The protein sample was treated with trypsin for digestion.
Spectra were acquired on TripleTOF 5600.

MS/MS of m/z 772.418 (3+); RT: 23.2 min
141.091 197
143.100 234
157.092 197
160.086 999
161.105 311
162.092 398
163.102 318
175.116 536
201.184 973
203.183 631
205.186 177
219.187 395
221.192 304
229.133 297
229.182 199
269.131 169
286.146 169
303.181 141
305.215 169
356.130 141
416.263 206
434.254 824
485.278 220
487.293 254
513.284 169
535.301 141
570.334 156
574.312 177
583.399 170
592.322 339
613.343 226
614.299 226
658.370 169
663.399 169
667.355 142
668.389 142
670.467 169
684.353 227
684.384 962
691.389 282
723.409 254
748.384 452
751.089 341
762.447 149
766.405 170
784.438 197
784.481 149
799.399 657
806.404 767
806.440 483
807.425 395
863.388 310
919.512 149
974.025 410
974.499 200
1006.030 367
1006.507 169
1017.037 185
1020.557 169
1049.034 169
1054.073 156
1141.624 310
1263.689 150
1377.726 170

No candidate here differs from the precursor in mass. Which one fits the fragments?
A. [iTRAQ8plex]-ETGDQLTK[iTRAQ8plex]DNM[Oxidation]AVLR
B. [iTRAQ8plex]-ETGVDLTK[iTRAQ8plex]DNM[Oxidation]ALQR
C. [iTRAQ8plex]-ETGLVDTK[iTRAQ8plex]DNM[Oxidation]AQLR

Option: B; peptide: [iTRAQ8plex]-ETGVDLTK[iTRAQ8plex]DNM[Oxidation]ALQR.

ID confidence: very high, 99%
Peaks accounted for:
175.12  y1
286.15  y2-NH3
303.18  y2
416.26  y3
434.25  b1
487.29  y4
535.30  b2
570.33  y5-CH4SO
574.31  b3-H2O
592.32  b3
663.40  a4
691.39  b4
748.38  y6
751.09  parent-CH4SO^3
766.41  parent-H2O^3
784.44  b9^2
799.40  y7-CH4SO
806.40  b5
863.39  y7
919.51  b6
1020.56  b7